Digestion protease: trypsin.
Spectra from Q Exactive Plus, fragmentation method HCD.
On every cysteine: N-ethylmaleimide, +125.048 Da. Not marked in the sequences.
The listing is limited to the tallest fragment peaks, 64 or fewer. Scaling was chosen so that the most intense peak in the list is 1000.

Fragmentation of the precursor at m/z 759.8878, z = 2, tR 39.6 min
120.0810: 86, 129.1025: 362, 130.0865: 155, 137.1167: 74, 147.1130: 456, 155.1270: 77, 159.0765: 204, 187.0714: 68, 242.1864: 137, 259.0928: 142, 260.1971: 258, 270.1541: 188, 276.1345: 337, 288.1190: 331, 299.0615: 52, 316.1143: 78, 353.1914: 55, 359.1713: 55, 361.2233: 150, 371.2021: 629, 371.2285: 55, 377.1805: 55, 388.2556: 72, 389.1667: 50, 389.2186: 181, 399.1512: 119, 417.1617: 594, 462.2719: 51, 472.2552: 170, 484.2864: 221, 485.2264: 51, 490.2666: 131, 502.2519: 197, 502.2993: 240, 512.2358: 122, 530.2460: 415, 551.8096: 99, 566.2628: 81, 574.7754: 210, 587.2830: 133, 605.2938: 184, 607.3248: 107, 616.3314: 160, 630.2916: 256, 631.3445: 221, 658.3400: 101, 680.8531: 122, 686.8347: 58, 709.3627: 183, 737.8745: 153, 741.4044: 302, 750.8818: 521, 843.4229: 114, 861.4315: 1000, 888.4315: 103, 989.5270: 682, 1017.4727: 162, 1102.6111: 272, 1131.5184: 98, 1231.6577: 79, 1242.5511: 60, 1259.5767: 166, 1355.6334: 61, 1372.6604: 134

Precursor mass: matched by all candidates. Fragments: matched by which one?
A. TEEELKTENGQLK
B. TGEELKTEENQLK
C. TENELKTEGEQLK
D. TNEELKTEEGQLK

TGEELKTEENQLK, listed as B. Looking at matched b and y ions, we get 10 for A, 26 for B, 10 for C and 10 for D.

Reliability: confident, 99%
Fragment assignments: 129.1025 is y1-H2O | 130.0865 is y1-NH3 | 147.1130 is y1 | 159.0765 is b2 | 187.0714 is int(GE) | 242.1864 is y2-H2O | 259.0928 is int(EE) | 260.1971 is y2 | 288.1190 is b3 | 316.1143 is int(GEE) | 371.2285 is y3-NH3 | 388.2556 is y3 | 389.1667 is a4 | 399.1512 is b4-H2O | 417.1617 is b4 | 484.2864 is y4-H2O | 502.2519 is a5 | 502.2993 is y4 | 512.2358 is b5-H2O | 530.2460 is b5 | 551.8096 is y9^2+ | 566.2628 is b10^2+ | 607.3248 is y10-H2O^2+ | 616.3314 is y10^2+ | 630.2916 is b11^2+ | 631.3445 is y5 | 658.3400 is b6 | 680.8531 is y11^2+ | 686.8347 is b12^2+ | 709.3627 is y12^2+ | 750.8818 is precursor-H2O^2+ | 843.4229 is y7-H2O | 861.4315 is y7 | 888.4315 is b8 | 989.5270 is y8 | 1017.4727 is b9 | 1102.6111 is y9 | 1131.5184 is b10 | 1231.6577 is y10 | 1242.5511 is b11-NH3 | 1259.5767 is b11 | 1355.6334 is b12-NH3 | 1372.6604 is b12